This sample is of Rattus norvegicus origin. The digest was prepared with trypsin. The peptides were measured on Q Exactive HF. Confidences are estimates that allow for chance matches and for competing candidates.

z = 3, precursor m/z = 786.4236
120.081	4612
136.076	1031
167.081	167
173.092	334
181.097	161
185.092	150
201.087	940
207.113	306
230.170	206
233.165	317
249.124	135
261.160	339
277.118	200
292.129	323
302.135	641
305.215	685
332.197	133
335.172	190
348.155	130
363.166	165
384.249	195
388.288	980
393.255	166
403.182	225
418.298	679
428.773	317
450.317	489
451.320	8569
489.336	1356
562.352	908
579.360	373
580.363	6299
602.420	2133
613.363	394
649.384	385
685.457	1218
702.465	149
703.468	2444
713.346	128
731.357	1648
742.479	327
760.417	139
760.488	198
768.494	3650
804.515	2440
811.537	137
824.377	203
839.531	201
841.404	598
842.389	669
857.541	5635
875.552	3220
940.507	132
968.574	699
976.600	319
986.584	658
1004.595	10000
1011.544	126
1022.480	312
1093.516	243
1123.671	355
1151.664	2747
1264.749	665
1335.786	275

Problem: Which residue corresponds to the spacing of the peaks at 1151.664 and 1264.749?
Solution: A residue mass of 113.084, that of leucine or isoleucine (L/I), matches the observed gap of 113.085.

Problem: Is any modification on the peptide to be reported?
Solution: Yes. The peptide carries the following: a TMTpro tag on the N-terminus, trioxidation on C13 and a TMTpro tag on K15.

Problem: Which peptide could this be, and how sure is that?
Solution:
  [+304.2071]-LALTTAEFLAYQC[+47.9847]EK[+304.2071]: probable, 90%

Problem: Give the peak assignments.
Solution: 120.081: imm(F); 136.076: imm(Y); 173.092: int. TA; 201.087: int. AE; 233.165: int. FL-CO; 249.124: int. EF-CO; 261.160: int. FL; 277.118: int. EF; 292.129: int. YQ; 302.135: int. TAE; 305.215: tag ion; 332.197: int. FLA; 348.155: int. AEF; 363.166: int. AYQ; 403.182: int. TTAE; 418.298: b1; 451.320: y1; 489.336: b2; 562.352: y2-H2O; 580.363: y2; 602.420: b3; 685.457: b4-H2O; 703.468: b4; 713.346: y3-H2O; 731.357: y3; 804.515: b5; 841.404: y4-H2O; 842.389: y4-NH3; 857.541: b6-H2O; 875.552: b6; 976.600: a7; 986.584: b7-H2O; 1004.595: b7; 1022.480: y5; 1093.516: y6; 1123.671: a8; 1151.664: b8; 1264.749: b9; 1335.786: b10

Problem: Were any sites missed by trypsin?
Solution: Zero missed sites.